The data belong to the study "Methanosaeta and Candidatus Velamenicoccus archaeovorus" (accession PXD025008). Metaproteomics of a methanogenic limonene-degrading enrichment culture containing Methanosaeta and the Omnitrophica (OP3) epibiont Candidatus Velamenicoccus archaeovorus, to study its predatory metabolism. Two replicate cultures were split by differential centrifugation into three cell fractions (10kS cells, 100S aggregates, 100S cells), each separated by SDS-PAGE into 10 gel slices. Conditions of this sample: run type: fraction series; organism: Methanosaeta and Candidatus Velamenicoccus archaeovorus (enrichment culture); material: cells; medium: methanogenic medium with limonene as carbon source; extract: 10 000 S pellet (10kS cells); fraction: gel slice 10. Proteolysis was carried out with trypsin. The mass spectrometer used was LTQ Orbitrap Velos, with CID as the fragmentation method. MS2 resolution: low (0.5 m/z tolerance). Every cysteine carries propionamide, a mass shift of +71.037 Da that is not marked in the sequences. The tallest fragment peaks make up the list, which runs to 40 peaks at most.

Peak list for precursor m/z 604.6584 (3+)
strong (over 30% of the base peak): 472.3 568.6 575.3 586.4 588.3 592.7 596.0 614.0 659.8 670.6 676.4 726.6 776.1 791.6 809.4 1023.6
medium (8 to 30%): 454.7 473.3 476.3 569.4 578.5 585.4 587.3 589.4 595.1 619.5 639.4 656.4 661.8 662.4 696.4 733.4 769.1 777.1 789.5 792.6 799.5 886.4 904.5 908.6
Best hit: VPTPDVSLVDLTVEAEK - 90%
Modified residues: none; Calculated monoisotopic mass: 1810.9564 Da; Intensity explained: 35%; Cleavages seen: 9 of 16; Precursor neutral mass: 1810.953 Da; Residues whose order the peaks leave open: V1-S7, E16-K17
Labelled peaks:
* 476.3 = y(4)
* 575.3 = y(5)
* 676.4 = y(6)
* 789.5 = y(7)
* 904.5 = y(8)
* 696.4 = b(7)
* 809.4 = b(8)
* 908.6 = b(9)
* 454.7 = b(9)^2
* 1023.6 = b(10)
* 568.6 = b(11)^2
* 619.5 = b(12)^2
* 733.4 = b(14)^2
* 769.1 = b(15)^2
* 886.4 = y(8)-H2O
* 799.5 = y(15)-H2O^2